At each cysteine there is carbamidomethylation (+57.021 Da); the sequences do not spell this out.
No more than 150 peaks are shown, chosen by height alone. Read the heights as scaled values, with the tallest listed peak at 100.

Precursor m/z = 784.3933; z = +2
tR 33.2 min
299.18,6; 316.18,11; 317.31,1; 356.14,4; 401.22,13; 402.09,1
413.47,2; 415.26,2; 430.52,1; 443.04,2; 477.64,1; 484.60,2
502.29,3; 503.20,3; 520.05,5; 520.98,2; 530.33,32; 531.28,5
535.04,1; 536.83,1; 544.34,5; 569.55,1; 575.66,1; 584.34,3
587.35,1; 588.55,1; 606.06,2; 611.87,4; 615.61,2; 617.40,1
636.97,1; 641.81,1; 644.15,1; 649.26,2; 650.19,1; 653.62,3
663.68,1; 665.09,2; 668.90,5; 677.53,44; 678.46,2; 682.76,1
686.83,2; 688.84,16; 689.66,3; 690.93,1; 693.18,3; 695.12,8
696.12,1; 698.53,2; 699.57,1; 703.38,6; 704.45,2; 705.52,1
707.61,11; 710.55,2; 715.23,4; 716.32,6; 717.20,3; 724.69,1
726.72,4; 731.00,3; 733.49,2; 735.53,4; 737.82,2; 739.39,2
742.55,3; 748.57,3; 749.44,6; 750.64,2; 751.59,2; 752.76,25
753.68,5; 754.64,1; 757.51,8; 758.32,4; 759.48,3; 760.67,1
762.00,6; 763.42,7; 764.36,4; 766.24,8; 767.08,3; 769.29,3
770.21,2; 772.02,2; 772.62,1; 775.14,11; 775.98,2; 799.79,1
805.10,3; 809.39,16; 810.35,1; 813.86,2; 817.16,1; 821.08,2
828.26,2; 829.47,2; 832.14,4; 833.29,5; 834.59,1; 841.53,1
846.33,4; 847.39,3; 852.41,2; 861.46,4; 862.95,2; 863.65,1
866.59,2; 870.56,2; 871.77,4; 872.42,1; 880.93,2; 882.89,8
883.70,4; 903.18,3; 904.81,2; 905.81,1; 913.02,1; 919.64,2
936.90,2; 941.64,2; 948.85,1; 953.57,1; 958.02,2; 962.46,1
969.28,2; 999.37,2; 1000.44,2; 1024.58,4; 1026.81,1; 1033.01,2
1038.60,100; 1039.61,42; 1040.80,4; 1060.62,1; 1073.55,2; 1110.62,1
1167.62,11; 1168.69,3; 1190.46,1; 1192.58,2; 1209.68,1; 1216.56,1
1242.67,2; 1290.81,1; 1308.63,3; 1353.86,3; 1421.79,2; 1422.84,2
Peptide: DVWEPAYYNAVLK [99%]
Mods: none
Chemical formula: C75H106N16O21
Theoretical neutral mass: 1566.7718 Da
Error: +0.1 ppm
Matched intensity: 45%
Backbone bonds with an ion: 7 of 12
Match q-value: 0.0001
Precursor neutral mass: 1566.772 Da
Order not fixed by the main ion series: D1-V2, P5-Y7, N9-V11
Annotation: y9 1038.60; y11(2+) 677.53; y9 isotope 1039.61; b4 530.33; b3 401.22; parent-H2O(2+) 775.14; y10 1167.62; y6 707.61; b4 isotope 531.28; y5 544.34; b7 861.46; b8 1024.58; a4 502.29; y10 isotope 1168.69; y10(2+) 584.34; y11 1353.86; b11 1308.63; b12 1421.79; b12 isotope 1422.84; b3 isotope 402.09

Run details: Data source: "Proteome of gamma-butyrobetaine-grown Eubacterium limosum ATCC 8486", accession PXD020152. The analysed material came from Eubacterium limosum. Recorded for this sample: strain: ATCC 8486; genome: CP019962.1; material: cells; treatment: gamma-butyrobetaine as growth substrate; dose: 50 mM; medium: defined anaerobic low salt medium. Protease for the digest: trypsin. Spectra were acquired on Orbitrap Fusion. Low-resolution MS/MS; allow 0.5 m/z on fragment masses.